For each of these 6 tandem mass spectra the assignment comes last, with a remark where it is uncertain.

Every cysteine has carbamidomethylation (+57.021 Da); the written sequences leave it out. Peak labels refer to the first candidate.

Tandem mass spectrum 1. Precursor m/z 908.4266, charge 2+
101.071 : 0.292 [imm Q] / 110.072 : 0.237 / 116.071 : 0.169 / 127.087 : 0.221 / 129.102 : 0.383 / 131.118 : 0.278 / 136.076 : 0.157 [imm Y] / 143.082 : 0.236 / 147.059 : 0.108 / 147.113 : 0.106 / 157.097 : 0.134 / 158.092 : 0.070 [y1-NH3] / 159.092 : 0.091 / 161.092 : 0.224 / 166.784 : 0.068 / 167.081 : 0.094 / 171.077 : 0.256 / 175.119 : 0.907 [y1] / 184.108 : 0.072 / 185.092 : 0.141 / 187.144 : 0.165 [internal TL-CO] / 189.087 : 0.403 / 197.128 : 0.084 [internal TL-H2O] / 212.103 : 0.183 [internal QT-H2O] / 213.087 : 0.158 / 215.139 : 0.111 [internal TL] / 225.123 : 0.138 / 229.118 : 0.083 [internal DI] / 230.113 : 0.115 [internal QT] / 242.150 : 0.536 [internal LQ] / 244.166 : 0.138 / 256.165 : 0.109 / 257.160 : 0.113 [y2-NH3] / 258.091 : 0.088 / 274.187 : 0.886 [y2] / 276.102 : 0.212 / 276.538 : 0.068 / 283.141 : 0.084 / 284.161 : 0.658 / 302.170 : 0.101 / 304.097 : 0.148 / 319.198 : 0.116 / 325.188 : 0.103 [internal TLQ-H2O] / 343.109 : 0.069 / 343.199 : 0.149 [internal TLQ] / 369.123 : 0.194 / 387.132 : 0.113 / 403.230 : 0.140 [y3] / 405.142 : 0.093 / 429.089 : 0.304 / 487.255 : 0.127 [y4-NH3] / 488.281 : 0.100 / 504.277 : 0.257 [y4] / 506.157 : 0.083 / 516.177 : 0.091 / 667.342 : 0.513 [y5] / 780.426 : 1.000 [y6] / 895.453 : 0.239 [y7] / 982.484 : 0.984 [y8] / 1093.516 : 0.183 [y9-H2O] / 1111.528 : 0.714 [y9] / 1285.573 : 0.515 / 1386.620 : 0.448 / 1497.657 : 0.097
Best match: (carb)-STLQTMESDIYTEVR
Assignment confidence: near certain
Next best: none in contention
Modifications: carbamylation on the N-terminus
Protein: Cytoskeleton-associated protein 4 (CKAP4, Q07065)

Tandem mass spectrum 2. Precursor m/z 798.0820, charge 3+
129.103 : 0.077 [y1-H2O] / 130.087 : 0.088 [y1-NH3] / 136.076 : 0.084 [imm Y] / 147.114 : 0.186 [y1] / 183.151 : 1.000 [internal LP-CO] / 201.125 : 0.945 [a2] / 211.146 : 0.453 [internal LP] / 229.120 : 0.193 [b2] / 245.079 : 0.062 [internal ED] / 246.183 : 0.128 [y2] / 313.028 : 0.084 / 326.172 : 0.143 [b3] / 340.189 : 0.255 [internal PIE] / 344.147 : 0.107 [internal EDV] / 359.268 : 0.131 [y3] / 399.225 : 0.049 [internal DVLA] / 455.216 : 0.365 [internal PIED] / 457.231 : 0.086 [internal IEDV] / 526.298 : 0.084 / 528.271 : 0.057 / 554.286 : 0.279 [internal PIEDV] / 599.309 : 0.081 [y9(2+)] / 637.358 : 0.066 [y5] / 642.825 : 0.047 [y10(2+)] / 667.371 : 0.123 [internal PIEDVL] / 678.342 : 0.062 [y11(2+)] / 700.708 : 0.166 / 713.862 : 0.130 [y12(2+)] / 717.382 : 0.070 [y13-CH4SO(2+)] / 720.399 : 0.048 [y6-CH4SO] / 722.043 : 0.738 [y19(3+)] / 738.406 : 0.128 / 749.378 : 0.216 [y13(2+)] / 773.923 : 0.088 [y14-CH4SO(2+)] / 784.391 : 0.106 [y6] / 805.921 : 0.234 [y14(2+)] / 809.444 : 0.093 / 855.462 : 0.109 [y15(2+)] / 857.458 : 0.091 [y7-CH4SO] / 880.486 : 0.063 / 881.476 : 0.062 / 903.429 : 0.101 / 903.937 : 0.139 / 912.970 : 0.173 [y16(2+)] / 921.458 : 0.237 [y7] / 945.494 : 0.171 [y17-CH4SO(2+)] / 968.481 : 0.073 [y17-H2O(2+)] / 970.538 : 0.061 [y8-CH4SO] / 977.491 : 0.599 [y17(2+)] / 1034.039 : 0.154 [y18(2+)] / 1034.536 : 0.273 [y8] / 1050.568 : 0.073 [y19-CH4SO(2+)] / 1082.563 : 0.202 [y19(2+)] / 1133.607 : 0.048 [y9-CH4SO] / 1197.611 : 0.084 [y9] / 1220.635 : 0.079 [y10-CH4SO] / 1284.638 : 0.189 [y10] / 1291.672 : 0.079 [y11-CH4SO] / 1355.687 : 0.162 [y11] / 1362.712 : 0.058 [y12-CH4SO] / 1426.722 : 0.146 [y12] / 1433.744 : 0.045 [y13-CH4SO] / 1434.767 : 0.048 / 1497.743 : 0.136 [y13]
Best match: DLPIEDVLAAASYLHM(ox)YDIVK
Assignment confidence: near certain
Next best: none in contention
Modifications: oxidation on M16
Protein: Zinc finger and BTB domain-containing protein 18 (ZBTB18, Q99592)

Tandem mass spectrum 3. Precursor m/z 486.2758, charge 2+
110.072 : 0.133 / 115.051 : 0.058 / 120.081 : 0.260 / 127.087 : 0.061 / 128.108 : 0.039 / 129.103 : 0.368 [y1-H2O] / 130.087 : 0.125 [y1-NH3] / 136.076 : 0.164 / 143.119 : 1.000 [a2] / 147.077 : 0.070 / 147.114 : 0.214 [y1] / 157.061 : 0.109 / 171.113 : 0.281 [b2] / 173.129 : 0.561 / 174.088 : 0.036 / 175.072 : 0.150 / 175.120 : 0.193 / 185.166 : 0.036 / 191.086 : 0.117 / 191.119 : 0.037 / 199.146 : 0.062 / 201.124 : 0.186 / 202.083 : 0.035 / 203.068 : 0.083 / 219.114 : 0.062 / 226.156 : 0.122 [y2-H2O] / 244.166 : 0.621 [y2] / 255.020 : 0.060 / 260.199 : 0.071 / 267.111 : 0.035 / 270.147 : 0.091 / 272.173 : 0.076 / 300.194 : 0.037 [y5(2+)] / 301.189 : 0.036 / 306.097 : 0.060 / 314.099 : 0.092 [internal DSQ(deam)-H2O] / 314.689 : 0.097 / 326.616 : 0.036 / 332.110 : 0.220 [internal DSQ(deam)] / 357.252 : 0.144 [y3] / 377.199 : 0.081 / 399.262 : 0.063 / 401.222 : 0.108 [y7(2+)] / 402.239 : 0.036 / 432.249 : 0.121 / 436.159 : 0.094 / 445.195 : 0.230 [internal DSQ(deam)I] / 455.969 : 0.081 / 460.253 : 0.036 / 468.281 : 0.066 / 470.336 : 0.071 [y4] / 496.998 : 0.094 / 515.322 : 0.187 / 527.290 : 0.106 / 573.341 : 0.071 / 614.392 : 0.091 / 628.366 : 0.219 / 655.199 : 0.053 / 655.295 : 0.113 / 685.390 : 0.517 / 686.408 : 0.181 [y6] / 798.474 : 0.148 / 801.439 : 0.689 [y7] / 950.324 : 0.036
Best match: AVDSQ(deam)ILPK
Assignment confidence: near certain
Next best: none in contention
Modifications: deamidation on Q5
Protein: Large ribosomal subunit protein eL6 (RPL6, Q02878)

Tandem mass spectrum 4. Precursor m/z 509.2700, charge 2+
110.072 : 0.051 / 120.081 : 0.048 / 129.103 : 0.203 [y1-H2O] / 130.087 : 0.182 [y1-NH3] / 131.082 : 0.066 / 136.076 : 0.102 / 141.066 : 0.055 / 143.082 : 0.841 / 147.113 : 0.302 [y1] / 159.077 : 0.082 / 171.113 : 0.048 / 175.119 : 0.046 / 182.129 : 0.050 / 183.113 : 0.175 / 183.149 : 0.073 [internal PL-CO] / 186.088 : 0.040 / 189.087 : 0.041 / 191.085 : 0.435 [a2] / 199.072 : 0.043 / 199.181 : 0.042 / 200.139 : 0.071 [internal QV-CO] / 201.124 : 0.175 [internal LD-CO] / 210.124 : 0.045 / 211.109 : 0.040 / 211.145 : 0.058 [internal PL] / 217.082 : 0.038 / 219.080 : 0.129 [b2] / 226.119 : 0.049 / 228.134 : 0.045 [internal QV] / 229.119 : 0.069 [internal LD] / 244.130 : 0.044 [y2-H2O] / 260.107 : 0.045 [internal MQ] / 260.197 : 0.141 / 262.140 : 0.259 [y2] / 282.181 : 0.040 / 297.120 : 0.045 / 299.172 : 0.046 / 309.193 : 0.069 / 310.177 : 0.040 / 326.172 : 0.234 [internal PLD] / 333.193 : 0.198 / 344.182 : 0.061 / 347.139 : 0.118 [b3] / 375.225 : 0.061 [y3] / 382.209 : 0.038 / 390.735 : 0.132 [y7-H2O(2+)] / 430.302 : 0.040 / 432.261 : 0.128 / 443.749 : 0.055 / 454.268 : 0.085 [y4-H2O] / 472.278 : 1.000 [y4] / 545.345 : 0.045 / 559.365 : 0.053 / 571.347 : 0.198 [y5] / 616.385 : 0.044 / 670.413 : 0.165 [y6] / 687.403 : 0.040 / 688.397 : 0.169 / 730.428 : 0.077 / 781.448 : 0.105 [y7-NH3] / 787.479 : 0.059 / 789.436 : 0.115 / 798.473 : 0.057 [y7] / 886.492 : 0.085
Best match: SMQVVPLDK isolated at M+1
Assignment confidence: toss-up
Next best: SMQ(deam)VVPLDK (long shot)
The extra dalton could be deamidation or an isotope peak.
Protein: Guanine nucleotide-binding protein-like 3 (GNL3, Q9BVP2)

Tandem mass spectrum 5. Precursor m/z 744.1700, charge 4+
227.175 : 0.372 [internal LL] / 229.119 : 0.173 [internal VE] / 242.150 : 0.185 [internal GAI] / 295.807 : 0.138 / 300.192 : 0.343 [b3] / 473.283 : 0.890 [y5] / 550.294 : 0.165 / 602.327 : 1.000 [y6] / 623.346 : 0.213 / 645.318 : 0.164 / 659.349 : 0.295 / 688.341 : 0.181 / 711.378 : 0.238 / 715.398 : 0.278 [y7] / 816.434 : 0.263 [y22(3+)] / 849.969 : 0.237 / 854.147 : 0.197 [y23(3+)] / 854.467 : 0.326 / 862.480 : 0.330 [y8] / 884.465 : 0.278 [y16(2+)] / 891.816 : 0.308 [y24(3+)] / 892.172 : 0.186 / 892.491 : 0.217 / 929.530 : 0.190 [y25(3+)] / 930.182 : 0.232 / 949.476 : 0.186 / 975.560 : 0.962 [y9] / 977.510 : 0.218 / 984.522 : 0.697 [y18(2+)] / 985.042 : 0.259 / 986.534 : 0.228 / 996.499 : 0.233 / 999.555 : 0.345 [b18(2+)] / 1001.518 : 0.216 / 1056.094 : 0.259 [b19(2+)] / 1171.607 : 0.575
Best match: SVLLITQHLSLVEQADHILFLEGGAIR isolated at M+1
Assignment confidence: very likely
Next best: none in contention
Modifications: none
Protein: Antigen peptide transporter 1 (TAP1, Q03518)

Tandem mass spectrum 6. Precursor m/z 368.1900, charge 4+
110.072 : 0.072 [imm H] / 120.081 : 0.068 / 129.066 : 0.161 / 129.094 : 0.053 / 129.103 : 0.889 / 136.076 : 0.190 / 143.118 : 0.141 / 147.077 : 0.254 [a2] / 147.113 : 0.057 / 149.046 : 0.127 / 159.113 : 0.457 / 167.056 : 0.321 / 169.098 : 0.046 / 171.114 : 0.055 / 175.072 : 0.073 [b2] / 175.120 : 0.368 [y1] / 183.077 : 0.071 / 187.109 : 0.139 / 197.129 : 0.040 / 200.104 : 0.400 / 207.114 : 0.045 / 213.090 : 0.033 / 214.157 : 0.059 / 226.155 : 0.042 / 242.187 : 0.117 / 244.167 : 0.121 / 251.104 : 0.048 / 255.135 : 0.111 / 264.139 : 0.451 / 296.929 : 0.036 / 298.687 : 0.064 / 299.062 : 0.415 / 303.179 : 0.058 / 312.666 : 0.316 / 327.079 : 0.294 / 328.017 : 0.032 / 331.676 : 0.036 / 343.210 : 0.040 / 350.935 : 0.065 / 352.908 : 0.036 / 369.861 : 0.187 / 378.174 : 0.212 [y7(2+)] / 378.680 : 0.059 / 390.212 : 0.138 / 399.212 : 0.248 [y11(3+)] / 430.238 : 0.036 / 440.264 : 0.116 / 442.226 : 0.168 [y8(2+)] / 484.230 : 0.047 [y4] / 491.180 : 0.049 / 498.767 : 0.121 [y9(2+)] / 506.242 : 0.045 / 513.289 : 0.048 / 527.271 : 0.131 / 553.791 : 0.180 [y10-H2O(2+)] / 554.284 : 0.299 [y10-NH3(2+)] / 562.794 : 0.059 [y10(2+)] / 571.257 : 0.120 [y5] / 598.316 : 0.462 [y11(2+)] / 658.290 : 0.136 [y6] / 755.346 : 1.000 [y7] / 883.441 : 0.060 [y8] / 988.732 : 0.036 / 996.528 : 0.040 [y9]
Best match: SSVAQIKPSSGHDR isolated at M+1
Assignment confidence: likely
Next best: SSVAQ(deam)IKPSSGHDR (long shot)
The extra dalton could be deamidation or an isotope peak.
Protein: Pre-mRNA-splicing factor CWC22 homolog (CWC22, Q9HCG8)

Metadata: The specimen is from Homo sapiens. Protein digestion was performed with trypsin. Fragment ions were generated by HCD.